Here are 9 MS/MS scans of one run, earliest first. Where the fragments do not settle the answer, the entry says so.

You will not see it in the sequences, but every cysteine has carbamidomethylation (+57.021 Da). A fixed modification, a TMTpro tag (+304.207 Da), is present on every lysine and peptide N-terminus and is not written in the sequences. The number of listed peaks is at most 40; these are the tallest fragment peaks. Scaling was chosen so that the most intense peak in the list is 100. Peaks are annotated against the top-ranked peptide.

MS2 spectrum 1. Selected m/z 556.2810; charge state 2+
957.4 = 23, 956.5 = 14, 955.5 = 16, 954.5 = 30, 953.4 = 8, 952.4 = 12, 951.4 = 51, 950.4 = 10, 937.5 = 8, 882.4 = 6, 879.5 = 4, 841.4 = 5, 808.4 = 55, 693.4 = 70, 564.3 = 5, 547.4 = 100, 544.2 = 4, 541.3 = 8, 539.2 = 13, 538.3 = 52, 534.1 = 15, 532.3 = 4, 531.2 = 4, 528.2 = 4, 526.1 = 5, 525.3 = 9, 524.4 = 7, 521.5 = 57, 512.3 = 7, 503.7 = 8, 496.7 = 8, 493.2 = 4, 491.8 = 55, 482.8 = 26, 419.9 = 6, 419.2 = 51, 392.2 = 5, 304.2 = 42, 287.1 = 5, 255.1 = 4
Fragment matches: y2 at 304.2; y3 at 419.2; b1 at 392.2; b2 at 493.2; b3 at 564.3; b4 at 693.4; b5 at 808.4; b6^2 at 482.8; y2-17 at 287.1; y4-17 at 531.2; parent-18^2 at 547.4
Candidate: STAEDRE
Confidence: 99%
Formula: C38[13C]7H75N11[15N]2O19; Theoretical neutral mass: 1110.5478 Da; Precursor mass error: -0.3 ppm; Matched intensity: 45%; Bonds covered: 6 of 6; Protein match: Oligopeptide ABC transporter, periplasmic oligopeptide-binding protein OppA (KY5_5861c, A0A291QGP2); Residues: 622-628; Neutral mass: 1110.547 Da

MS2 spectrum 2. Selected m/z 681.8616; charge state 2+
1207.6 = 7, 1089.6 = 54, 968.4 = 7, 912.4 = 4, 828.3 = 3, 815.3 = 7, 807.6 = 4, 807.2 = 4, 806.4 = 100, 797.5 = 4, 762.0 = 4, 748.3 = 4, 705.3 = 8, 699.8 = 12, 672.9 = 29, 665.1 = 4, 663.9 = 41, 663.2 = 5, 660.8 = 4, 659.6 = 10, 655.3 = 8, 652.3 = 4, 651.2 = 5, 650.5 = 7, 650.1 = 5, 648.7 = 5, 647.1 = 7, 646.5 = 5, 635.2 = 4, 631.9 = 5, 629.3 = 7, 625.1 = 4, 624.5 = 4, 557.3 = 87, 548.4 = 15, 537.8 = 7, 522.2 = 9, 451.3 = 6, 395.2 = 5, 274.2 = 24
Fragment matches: y2 at 274.2; y5 at 557.3; b5 at 806.4; b8 at 1089.6; y6-17 at 655.3; parent-18^2 at 672.9
Candidate: GEVTDPADVR
Confidence: 60%
Neutral mass: 1361.709 Da

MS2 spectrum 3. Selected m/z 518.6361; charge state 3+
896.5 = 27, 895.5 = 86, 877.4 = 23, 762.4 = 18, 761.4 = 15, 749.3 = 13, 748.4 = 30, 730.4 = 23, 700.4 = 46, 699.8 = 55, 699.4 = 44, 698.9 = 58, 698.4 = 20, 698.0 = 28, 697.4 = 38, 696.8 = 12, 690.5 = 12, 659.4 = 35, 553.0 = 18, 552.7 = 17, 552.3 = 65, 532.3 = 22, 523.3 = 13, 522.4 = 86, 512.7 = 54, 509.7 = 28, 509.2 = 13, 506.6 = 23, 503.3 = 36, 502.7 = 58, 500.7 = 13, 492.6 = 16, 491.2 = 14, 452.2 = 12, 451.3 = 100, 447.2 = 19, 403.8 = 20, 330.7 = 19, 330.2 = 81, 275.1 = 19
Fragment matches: y1 at 451.3; y2 at 522.4; y3 at 659.4; y4^2 at 403.8; y5^2 at 447.2; y7^2 at 532.3; b2 at 491.2; b5 at 748.4; b6 at 895.5; b8^2 at 552.3; b5-18 at 730.4; parent-18^3 at 512.7; y1 13C at 452.2; y2 13C at 523.3; b5 13C at 749.3; b6 13C at 896.5
Candidate: GEGISFHAK
Confidence: 99%
Formula: C58[13C]14H114N14[15N]4O19; Theoretical neutral mass: 1552.8859 Da; Precursor mass error: +0.4 ppm; Matched intensity: 47%; Bonds covered: 6 of 8; Protein match: Peptidase S8/S53 domain-containing protein (KY5_5080, A0A291QEW0); Residues: 1087-1095; Neutral mass: 1552.886 Da

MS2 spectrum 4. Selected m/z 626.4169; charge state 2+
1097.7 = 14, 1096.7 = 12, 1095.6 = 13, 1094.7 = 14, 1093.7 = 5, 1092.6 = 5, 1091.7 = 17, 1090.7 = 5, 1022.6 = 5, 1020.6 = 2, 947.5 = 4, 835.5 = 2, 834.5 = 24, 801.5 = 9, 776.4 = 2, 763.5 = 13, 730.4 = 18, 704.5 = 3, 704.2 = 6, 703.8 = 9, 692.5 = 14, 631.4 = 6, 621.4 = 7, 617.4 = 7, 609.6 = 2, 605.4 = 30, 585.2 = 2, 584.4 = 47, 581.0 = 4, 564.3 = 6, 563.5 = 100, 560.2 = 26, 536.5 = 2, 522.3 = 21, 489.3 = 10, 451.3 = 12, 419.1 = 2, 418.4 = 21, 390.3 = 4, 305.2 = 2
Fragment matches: y1 at 451.3; y2 at 522.3; y3 at 621.4; y4 at 692.5; y5 at 763.5; y6 at 834.5; b1 at 418.4; b2 at 489.3; b3 at 560.2; b4 at 631.4; b5 at 730.4; b6 at 801.5; a1 at 390.3; parent-18^2 at 617.4; y6 13C at 835.5
Candidate: LAAAVAK
Confidence: 65%
Close rivals: IAAAVAK, 30%
Mass alone cannot separate the I and L versions.
Neutral mass: 1250.819 Da

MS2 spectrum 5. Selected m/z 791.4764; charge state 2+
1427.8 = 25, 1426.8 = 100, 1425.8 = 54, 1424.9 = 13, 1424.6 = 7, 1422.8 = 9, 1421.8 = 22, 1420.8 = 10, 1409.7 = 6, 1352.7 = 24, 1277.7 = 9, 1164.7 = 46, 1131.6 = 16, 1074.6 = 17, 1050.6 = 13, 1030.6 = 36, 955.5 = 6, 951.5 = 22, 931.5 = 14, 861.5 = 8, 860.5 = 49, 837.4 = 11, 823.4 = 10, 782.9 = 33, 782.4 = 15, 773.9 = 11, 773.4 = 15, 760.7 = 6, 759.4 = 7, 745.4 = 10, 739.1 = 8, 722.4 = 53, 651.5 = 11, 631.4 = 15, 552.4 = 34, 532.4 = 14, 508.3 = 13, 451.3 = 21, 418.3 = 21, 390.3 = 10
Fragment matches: y1 at 451.3; y2 at 508.3; y5 at 823.4; b5 at 759.4; b8 at 1074.6; b9 at 1131.6; a7 at 931.5; parent-18^2 at 782.9
Candidate: GAQVVSLDGK
Confidence: 80%
Close rivals: GAVQVSLDGK, 10%
The peaks leave doubt about the order of one residue pair.
Neutral mass: 1580.938 Da

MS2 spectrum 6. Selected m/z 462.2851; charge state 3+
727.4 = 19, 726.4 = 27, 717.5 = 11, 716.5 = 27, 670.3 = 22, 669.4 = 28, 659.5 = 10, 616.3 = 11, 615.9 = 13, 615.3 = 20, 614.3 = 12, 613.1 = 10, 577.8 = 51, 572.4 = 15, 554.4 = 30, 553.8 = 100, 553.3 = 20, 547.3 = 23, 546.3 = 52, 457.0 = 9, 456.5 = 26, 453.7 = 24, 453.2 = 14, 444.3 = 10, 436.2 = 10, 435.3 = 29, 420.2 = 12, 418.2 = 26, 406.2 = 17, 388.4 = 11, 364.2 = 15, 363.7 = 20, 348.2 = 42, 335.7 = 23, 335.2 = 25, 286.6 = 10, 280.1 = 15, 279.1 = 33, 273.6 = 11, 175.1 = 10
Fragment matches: y1 at 175.1; y3 at 435.3; y4 at 572.4; y4^2 at 286.6; y5 at 669.4; y5^2 at 335.2; y6 at 726.4; y6^2 at 363.7; y7^2 at 420.2; b2 at 546.3; b3 at 659.5; b4 at 716.5; b1 or y3-17 at 418.2; parent-18^3 at 456.5; y3 13C at 436.2; b2 13C at 547.3; b4 13C at 717.5
Candidate: LQLGPHFLR
Confidence: 99%
Formula: C59[13C]7H106N16[15N]2O14; Theoretical neutral mass: 1383.8311 Da; Precursor mass error: +1.7 ppm; Matched intensity: 40%; Bonds covered: 6 of 8; Protein match: Transcriptional regulator, TetR family (KY5_4078c, A0A291QC63); Residues: 118-126; Neutral mass: 1383.833 Da

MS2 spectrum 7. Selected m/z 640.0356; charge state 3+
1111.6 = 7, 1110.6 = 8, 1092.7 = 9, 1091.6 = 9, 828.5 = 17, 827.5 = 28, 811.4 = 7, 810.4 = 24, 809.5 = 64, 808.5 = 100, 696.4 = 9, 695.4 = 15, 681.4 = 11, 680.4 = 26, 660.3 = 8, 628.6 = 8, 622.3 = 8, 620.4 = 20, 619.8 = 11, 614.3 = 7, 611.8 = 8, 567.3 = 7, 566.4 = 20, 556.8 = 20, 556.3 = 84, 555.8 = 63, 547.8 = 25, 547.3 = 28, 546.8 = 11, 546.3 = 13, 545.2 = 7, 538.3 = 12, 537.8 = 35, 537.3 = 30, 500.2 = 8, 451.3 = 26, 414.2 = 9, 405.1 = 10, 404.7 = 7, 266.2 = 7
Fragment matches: y1 at 451.3; y2 at 566.4; y3 at 680.4; y4 at 827.5; y4^2 at 414.2; y7 at 1110.6; y7^2 at 556.3; b3 at 695.4; b4 at 808.5; b7 at 1091.6; b7^2 at 546.3; b8^2 at 620.4; b7-18^2 at 537.3; y2 13C at 567.3; y3 13C at 681.4; b4 13C at 809.5; y4 13C at 828.5; y7 13C at 1111.6
Candidate: NYIIPSVFNDK
Confidence: 99%
Formula: C77[13C]14H142N16[15N]4O24; Theoretical neutral mass: 1917.0857 Da; Precursor mass error: -0.4 ppm; Matched intensity: 60%; Bonds covered: 6 of 10; Neutral mass: 1917.085 Da

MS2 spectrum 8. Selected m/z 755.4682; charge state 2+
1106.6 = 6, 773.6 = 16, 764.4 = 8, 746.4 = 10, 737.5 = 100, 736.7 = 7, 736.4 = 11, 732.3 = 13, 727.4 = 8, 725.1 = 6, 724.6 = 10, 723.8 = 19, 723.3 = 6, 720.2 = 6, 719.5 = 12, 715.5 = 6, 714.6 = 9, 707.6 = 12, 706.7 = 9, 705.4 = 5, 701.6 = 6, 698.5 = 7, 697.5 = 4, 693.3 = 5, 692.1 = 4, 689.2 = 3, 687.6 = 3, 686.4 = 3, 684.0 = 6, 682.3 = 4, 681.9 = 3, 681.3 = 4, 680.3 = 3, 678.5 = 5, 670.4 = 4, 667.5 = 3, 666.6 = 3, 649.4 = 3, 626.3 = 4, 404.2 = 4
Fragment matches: y4 at 678.5; y7 at 1106.6; b1 at 404.2; parent-18^2 at 746.4
Candidate: VWLELGGK
Confidence: 90%
Formula: C59[13C]14H118N12[15N]4O17; Theoretical neutral mass: 1508.9212 Da; Precursor mass error: +0.4 ppm; Matched intensity: 7%; Bonds covered: 2 of 7; Protein match: Aldehyde dehydrogenase (KY5_2591, A0A291Q7D2); Residues: 271-278; Neutral mass: 1508.922 Da

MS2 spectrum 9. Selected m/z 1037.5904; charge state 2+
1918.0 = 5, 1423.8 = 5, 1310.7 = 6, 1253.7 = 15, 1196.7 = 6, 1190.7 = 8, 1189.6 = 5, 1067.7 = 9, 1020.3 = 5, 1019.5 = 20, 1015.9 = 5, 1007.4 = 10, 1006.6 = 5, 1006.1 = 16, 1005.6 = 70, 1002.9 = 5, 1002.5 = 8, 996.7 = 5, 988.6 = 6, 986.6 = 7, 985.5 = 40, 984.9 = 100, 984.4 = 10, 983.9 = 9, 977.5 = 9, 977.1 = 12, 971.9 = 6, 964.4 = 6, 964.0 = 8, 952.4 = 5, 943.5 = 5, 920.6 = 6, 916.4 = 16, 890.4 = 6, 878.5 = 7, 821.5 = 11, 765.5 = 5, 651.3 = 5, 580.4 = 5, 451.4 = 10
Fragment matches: y1 at 451.4; y2 at 580.4; y3 at 651.3; y5 at 821.5; y6 at 920.6; y7 at 1067.7; y8 at 1196.7; b4 at 765.5; b5 at 878.5; b6 at 1007.4; b8 at 1253.7; b9 at 1310.7; b10 at 1423.8
Candidate: AM(ox)ELLEFVGLAEK
Confidence: 99%
Formula: C82[13C]14H158N16[15N]4O27S; Theoretical neutral mass: 2073.1677 Da; Precursor mass error: -0.7 ppm; Matched intensity: 20%; Bonds covered: 9 of 12; Protein match: Branched-chain amino acid transport ATP-binding protein LivG (KY5_1967, A0A291Q666); Residues: 148-160; Neutral mass: 2073.166 Da

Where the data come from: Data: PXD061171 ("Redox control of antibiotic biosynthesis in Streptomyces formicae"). Source organism: Streptomyces formicae. Conditions of this sample: material: whole-cell biomass; medium: SFM agar; time: 5 days growth. The enzyme used for digestion was trypsin. Acquired on Orbitrap Eclipse with CID. Fragment masses are of low resolution, good to about 0.5 m/z.